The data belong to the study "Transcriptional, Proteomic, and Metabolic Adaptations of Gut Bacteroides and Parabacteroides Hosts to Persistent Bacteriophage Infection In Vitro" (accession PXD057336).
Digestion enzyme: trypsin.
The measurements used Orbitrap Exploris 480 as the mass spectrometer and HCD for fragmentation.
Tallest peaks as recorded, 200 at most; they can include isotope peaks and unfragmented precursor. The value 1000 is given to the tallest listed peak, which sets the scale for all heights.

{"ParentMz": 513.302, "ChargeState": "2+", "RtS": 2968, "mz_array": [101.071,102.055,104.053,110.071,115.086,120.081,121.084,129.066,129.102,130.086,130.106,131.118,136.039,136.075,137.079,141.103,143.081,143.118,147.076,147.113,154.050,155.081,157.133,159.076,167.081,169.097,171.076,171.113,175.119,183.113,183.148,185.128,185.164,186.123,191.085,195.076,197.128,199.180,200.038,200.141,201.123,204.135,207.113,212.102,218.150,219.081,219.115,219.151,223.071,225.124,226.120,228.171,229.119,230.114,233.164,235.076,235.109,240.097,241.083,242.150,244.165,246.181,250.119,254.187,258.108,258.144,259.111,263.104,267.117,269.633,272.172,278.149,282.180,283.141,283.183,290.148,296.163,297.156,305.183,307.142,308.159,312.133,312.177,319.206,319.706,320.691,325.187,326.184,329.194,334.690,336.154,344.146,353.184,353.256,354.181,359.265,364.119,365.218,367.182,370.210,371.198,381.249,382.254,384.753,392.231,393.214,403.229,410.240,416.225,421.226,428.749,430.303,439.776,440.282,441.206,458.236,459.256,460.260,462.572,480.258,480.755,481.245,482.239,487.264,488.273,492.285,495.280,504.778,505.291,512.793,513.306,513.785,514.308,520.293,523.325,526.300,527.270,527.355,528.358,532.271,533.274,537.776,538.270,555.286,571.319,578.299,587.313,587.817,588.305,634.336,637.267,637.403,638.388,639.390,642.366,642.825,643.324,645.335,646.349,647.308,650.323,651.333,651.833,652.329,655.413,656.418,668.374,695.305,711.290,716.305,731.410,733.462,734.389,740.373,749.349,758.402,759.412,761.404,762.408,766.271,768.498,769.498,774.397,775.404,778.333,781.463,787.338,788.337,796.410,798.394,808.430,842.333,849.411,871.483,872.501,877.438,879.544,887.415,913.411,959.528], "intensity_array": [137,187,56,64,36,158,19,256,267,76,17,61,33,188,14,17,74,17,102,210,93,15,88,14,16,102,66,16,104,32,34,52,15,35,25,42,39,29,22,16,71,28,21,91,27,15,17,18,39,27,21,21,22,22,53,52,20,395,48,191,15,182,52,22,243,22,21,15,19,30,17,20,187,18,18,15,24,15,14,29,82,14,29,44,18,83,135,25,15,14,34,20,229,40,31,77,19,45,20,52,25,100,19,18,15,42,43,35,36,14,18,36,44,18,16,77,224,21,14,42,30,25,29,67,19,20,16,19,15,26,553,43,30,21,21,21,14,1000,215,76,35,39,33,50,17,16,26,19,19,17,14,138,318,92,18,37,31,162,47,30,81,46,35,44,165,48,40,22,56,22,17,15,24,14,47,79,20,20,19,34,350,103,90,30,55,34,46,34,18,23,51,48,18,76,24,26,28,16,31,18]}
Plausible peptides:
#1 EQIQPAIVK (99%)
Modifications: none | Theoretical neutral mass: 1024.5917 Da | Measured neutral mass: 1024.589 Da | Residues whose order the peaks leave open: E1-Q2
Labelled peaks:
147.113 y1 +K
246.181 y2 +V
359.265 y3 +I
430.303 y4 +A
527.355 y5 +P
655.413 y6 +Q
768.498 y7 +I
384.753 y7^2+
258.108 b2 +EQ
129.102 y1-H2O
130.086 y1-NH3
228.171 y2-H2O
638.388 y6-NH3
240.097 b2-H2O
241.083 b2-NH3
353.184 b3-H2O
481.245 b4-H2O
102.055 a1
230.114 a2
513.306 precursor^2+
282.180 int PAI
297.156 int QPA
370.210 int QIQ
381.249 int PAIV
410.240 int IQPA
101.071 imm Q
130.106 y1-H2O isotope
259.111 b2 isotope
283.183 int PAI isotope
382.254 int PAIV isotope
528.358 y5 isotope
639.390 y6-NH3 isotope
656.418 y6 isotope
769.498 y7 isotope
Likely co-fragmented peptide: HFDGTTGAVYASPGR, charge 3, m/z 512.58; its peaks: y1 175.119, y3 329.194, y4 416.225, y5 487.264, y6 650.323, b8 787.338